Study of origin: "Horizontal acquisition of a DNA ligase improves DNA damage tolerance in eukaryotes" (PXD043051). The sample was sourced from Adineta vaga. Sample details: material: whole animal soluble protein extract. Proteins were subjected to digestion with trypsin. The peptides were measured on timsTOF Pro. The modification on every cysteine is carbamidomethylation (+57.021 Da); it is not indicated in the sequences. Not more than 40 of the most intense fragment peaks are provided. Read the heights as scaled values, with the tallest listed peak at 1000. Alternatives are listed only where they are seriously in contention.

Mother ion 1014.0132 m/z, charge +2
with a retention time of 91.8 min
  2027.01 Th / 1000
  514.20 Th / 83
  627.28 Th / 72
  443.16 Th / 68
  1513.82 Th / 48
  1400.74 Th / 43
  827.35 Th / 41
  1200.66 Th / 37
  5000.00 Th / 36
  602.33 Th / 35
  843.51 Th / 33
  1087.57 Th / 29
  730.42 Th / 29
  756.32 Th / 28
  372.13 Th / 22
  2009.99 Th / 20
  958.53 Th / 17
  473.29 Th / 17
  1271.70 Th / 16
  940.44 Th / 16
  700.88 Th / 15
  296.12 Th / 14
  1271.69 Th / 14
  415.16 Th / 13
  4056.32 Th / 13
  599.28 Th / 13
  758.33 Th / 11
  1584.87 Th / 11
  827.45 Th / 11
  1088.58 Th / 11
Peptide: [-17.0265]-QEMAAIEALEDIKELNAR (0.99)
Mods: cyclisation to pyroglutamate on the N-terminus
Molecular formula: C86H143N23O31S
Monoisotopic mass: 2026.0041 Da
Error: +3.8 ppm
Intensity explained: 93%
Cleavages seen: 12 of 17
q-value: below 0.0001
Assignments:
  2027.01 Th / 1000 precursor
  514.20 Th / 83 b5
  627.28 Th / 72 b6
  443.16 Th / 68 b4
  1513.82 Th / 48 y13
  1400.74 Th / 43 y12
  827.35 Th / 41 b8
  1200.66 Th / 37 y10
  5000.00 Th / 36 ?
  602.33 Th / 35 y5
  843.51 Th / 33 y7
  1087.57 Th / 29 y9
  730.42 Th / 29 y6
  756.32 Th / 28 b7
  372.13 Th / 22 b3
  2009.99 Th / 20 ?
  958.53 Th / 17 y8
  473.29 Th / 17 y4
  1271.70 Th / 16 ?
  940.44 Th / 16 b9
  700.88 Th / 15 y12^2
  296.12 Th / 14 ?
  1271.69 Th / 14 y11
  415.16 Th / 13 a4
  4056.32 Th / 13 ?
  599.28 Th / 13 a6
  758.33 Th / 11 ?
  1584.87 Th / 11 y14
  827.45 Th / 11 ?
  1088.58 Th / 11 ?